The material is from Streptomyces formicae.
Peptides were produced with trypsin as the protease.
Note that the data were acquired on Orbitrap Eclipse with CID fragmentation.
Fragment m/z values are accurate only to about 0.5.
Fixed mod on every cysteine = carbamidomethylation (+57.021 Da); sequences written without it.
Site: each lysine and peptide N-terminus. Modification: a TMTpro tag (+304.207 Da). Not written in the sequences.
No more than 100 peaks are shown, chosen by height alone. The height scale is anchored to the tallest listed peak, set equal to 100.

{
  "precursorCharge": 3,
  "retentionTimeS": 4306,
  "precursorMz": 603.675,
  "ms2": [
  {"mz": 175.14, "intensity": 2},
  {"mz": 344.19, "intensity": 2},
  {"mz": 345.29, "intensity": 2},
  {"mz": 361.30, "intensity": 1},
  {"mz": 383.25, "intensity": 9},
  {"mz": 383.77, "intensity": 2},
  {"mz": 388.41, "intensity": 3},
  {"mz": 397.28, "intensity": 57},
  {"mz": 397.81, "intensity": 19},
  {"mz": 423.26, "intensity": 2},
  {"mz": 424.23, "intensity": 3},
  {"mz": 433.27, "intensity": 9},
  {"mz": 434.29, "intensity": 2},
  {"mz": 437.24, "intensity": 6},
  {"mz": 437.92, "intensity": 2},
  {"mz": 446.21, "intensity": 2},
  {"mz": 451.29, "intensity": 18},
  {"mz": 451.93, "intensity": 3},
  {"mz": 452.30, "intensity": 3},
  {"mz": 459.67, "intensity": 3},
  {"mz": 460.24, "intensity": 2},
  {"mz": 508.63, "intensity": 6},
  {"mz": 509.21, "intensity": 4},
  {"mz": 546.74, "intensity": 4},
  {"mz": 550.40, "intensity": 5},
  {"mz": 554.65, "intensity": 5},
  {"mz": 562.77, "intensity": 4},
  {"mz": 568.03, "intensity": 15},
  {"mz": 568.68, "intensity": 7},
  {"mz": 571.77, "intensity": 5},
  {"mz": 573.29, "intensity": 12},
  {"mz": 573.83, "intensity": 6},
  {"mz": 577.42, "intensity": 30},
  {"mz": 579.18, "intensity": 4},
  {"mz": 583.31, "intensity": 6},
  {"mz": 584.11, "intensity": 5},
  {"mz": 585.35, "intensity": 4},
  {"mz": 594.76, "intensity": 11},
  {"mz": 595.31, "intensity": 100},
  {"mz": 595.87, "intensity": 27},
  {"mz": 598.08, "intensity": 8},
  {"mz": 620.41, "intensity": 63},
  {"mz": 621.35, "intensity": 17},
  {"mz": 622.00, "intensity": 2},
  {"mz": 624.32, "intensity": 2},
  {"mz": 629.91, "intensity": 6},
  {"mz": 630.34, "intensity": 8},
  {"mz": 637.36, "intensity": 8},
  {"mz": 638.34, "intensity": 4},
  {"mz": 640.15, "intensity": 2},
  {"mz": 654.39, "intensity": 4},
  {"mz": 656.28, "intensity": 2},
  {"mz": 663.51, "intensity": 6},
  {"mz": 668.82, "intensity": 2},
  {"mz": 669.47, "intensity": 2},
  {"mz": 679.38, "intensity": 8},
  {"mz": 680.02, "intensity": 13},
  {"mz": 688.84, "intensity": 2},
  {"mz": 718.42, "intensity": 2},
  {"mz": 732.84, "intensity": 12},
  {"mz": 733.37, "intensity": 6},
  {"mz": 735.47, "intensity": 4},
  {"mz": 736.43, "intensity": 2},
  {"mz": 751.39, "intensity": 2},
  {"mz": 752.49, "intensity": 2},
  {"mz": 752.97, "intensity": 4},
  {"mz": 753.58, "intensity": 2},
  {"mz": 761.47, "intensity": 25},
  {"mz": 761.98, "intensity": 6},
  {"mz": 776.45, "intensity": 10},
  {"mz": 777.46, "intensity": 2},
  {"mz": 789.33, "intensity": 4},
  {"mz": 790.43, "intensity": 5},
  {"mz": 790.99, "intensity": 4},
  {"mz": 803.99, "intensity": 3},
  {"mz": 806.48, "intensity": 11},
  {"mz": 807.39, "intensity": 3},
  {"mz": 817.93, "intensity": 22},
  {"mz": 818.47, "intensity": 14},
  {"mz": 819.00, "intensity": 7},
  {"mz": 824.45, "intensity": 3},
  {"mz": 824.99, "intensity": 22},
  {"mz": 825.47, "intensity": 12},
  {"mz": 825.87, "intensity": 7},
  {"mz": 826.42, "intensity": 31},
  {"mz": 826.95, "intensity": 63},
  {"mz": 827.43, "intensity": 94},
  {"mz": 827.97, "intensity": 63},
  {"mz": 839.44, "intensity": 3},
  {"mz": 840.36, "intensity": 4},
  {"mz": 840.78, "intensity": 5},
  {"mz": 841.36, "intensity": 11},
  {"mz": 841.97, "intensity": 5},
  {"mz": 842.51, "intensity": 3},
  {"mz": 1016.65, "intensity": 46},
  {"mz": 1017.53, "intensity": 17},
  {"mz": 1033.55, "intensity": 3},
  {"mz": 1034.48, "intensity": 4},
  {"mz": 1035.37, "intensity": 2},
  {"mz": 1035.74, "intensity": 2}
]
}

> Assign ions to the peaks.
{"620.41": "y5", "735.47": "y6 +D", "806.48": "y7 +A", "1016.65": "y9 +PI", "433.27": "b1 +Q", "637.36": "b3 +FG", "397.28": "b4++ +R", "595.31": "b8++", "732.84": "b10++ +FQ", "761.47": "b11++ +G", "817.93": "b12++ +L", "451.29": "y8-H2O++", "680.02": "y12-H2O++", "776.45": "b4-NH3", "434.29": "b1 isotope", "621.35": "y5 isotope", "736.43": "y6 isotope", "777.46": "b4-NH3 isotope", "807.39": "y7 isotope", "1017.53": "y9 isotope"}

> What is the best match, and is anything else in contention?
QFGRPIADFQGLR (99%)

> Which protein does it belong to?
Butyryl-CoA dehydrogenase (KY5_1171c, A0A291Q396), residues 277 to 289 (shared; other genes: 1).